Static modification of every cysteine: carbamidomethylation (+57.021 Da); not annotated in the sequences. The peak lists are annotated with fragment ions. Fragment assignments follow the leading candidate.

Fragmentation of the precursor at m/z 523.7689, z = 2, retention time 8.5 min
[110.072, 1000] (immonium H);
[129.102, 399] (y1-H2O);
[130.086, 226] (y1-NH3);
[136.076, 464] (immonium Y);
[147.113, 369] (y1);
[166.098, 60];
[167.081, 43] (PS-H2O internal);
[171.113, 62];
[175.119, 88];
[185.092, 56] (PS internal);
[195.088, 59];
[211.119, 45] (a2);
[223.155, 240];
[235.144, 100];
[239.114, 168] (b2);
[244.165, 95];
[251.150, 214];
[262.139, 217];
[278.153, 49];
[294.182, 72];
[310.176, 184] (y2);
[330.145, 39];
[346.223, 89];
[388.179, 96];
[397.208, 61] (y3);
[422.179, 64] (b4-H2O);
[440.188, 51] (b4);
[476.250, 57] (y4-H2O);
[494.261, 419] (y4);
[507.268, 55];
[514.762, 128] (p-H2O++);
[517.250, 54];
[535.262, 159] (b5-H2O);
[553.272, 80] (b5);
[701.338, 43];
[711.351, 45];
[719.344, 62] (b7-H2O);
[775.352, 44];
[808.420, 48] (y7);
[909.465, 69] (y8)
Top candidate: HTNSIPSYK
Confidence: 99%
Molecular formula: C46H71N13O15; Mass error: +3.8 ppm; Neutral mass: 1045.523 Da

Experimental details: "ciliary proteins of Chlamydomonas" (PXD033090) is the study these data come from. organism=Chlamydomonas reinhardtii. Proteins were proteolysed with trypsin. The instrument in this experiment was Q Exactive HF; ions were fragmented by HCD.